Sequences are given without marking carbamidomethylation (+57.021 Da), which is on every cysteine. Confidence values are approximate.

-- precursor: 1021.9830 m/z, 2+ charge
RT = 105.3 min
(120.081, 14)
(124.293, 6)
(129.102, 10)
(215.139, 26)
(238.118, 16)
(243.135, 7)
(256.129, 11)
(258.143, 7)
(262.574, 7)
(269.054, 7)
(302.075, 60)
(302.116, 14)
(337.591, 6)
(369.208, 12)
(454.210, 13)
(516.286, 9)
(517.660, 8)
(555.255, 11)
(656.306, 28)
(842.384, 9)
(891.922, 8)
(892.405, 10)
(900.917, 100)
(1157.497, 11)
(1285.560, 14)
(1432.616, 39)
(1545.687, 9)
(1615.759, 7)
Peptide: ELPGTLFQDEAWTTCFK
How sure: almost certain
PTMs: only the fixed ones; Formula: C93H135N21O29S; Theoretical neutral mass: 2041.9455 Da; Explained intensity: 70%; Residues whose order the peaks leave open: E1-L2, P3-T5, D9-A11, C15-K17
Peaks accounted for:
120.081,F immonium
129.102,y(1)-H2O
215.139,a(2)
238.118,int(PGT-H2O)
243.135,b(2)
256.129,int(PGT)
454.210,y(3)
555.255,y(4)
656.306,y(5)
842.384,y(6)
891.922,y(15)-H2O++
892.405,y(15)-NH3++
900.917,y(15)++
1157.497,y(9)
1285.560,y(10)
1432.616,y(11)
1545.687,y(12)

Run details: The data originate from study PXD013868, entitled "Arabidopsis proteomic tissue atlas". This sample is of Arabidopsis thaliana origin. Conditions of this sample: strain: Columbia-0; genotype: wild type. Enzyme: trypsin. Acquisition details: instrument Q Exactive HF, fragmentation HCD.